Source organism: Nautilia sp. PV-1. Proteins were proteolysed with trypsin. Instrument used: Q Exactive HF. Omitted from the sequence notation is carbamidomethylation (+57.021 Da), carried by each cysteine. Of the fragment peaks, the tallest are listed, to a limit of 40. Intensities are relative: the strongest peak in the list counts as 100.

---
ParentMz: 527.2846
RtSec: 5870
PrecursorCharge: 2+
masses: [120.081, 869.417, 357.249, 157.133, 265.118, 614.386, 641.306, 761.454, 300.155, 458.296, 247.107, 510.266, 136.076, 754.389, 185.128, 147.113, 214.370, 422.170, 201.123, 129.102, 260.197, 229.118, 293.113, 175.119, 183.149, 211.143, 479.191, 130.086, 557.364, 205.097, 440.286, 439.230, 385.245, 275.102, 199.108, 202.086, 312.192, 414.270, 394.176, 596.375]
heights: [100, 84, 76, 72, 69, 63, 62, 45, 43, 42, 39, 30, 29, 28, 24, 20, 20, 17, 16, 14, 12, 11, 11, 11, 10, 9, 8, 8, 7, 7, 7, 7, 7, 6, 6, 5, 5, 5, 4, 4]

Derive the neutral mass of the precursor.
The calculation (m/z − 1.00728) × 2 returns 1052.555 Da.

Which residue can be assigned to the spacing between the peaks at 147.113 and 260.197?
The gap is 113.084, which matches leucine or isoleucine (L/I), residue mass 113.084.

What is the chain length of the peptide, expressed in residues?
The peptide is 9 residues long.

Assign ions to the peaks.
y1 +K = 147.113 | y2 +L = 260.197 | y3 +P = 357.249 | y4 +T = 458.296 | y5 +V = 557.364 | y6 +G = 614.386 | y7 +F = 761.454 | b2 +EY = 293.113 | y1-18 = 129.102 | y1-17 = 130.086 | y4-18 = 440.286 | y6-18 = 596.375 | b2-18 = 275.102 | b3-18 = 422.170 | b4-18 = 479.191 | a2 = 265.118 | PL-28 internal = 183.149 | TP internal = 199.108 | VT internal = 201.123 | FG internal = 205.097 | PL internal = 211.143 | TPL internal = 312.192 | imm F = 120.081 | imm Y = 136.076

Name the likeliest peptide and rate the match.
1. EYFGVTPLK (99%)
Likely interfering peptide: ALDIMATYR/2 at m/z 527.27, with y1 = 175.119 | b2 = 185.128 | b3 = 300.155 | y3 = 439.230 | y4 = 510.266 | y5 = 641.306 | y6 = 754.389 | y7 = 869.417